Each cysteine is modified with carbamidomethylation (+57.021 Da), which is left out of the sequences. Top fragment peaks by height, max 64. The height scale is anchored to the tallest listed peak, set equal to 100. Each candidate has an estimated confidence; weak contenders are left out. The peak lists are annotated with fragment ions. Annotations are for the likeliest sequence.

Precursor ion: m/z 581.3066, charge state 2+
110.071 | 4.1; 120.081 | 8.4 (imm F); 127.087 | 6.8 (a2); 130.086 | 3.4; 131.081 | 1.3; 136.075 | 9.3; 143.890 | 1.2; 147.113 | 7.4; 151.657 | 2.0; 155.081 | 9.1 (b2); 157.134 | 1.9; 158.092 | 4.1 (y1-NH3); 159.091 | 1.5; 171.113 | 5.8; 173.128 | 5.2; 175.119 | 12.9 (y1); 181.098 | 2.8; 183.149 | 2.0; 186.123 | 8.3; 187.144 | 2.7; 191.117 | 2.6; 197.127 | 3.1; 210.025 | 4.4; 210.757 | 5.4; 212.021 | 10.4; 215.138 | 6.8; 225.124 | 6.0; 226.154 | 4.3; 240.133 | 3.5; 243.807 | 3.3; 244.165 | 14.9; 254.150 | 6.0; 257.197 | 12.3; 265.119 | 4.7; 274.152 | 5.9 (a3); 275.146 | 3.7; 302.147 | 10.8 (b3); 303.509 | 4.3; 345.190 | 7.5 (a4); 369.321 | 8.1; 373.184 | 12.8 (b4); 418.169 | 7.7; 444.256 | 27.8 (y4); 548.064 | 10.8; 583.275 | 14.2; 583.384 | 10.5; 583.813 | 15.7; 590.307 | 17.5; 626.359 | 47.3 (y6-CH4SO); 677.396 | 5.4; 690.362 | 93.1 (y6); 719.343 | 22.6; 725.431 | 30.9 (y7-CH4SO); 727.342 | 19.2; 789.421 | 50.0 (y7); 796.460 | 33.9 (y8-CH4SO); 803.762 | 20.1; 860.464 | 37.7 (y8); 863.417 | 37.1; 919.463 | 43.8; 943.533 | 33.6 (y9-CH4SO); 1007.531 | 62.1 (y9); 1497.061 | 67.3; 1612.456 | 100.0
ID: GPFAVVM[Oxidation]APTR
Confidence in the match: almost certain, 99%
Modifications: oxidation on M7
Precursor error: -2.2 ppm
Share of listed intensity explained: 47%
Bond coverage: 6 of 10
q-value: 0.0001
Precursor neutral mass: 1160.599 Da

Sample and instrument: The biological source of the sample is Chlamydomonas reinhardtii. Digestion protease: trypsin. Spectra from Q Exactive HF.